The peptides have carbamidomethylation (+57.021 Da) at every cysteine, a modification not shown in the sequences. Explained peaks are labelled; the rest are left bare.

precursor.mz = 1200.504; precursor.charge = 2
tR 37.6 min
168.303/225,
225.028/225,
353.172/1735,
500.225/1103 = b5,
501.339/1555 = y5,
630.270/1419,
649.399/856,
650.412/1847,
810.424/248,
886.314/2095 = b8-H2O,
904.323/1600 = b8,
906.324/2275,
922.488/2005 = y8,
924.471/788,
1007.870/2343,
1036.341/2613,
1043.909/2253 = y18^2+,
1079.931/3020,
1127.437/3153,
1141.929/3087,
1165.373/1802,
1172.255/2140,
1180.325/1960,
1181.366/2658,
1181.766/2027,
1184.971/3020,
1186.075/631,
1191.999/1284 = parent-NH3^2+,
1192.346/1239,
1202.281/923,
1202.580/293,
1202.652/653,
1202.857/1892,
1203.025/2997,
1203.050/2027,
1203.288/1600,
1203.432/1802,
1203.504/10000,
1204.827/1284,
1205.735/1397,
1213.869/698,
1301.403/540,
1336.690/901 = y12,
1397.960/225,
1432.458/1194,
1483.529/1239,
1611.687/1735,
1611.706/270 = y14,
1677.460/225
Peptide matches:
* LEAGEECDCGTQQNCFLLGAK (probable, 90%)
Elemental formula: C97H154N28O37S3 | Backbone bonds with an ion: 7 of 20 | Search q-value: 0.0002 | Measured neutral mass: 2398.993 Da | Residues the ladder does not order: L1-A3, G4-E5, E6-C7, G10-Q13, N14-F16, L17-K21

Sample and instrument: Conditions of this sample: organism: Macaca fascicularis; material: sperm. Digest: trypsin. Spectra were acquired on timsTOF Pro.